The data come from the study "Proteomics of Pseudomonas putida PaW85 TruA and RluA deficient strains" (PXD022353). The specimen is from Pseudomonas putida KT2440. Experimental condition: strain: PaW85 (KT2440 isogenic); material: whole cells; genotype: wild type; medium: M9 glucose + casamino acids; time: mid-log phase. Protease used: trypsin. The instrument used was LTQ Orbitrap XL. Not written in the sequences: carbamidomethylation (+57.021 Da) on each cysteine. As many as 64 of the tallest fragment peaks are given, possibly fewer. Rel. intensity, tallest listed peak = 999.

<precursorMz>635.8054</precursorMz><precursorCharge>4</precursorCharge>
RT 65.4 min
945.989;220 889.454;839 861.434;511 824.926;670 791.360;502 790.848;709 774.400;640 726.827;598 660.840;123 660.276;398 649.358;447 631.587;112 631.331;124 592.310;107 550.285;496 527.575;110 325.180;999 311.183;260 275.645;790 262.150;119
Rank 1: MREQDYAVHHGQQVEQQEISK
Reliability: 0.60
Peak identities: b(13)(2+) at 790.848, b(12)(2+) at 726.827, y(7) at 861.434, b(5) at 660.276, b(13)(3+) at 527.575